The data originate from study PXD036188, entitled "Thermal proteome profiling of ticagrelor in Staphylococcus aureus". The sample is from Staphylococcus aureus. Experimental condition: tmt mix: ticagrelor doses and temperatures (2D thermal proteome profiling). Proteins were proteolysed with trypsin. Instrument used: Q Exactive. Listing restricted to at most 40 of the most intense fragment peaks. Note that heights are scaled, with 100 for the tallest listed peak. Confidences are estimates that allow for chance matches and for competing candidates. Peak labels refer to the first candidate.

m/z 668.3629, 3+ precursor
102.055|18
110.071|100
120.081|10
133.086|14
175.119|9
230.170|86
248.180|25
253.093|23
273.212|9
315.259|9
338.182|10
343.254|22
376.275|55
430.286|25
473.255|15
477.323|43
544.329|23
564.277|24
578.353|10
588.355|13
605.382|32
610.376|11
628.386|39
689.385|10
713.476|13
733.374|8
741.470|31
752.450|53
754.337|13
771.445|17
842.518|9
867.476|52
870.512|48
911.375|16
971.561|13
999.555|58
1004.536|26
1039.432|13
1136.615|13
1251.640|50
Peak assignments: 102.055 immonium E | 110.071 immonium H | 120.081 immonium F | 230.170 intact tag | 253.093 internal HD | 315.259 a_1 | 343.254 b_1 | 376.275 y_1 | 430.286 b_2 | 477.323 y_2 | 588.355 y_3-NH3 | 605.382 y_3 | 610.376 b_4-H2O | 628.386 b_4 | 713.476 a_5 | 741.470 b_5 | 752.450 y_4 | 842.518 a_6 | 867.476 y_5 | 870.512 b_6 | 971.561 a_7 | 999.555 b_7 | 1004.536 y_6 | 1136.615 b_8 | 1251.640 b_9
Candidates, best first:
* [+229.1629]-LSPTIEEHDFQTK[+229.1629], 0.99
Mods: a TMT 6/10/11-plex tag on the N-terminus and a TMT 6/10/11-plex tag on K13 | Chemical formula: C84[13C]8H145N19[15N]2O28 | Calculated monoisotopic mass: 2002.0777 Da | Error: -5.4 ppm | Bond coverage: 11 of 12 | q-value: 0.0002 | Source protein: Translation initiation factor IF-3 (infC, P65139) | Observed mass: 2002.067 Da | Order not shown by the fragments: P3-T4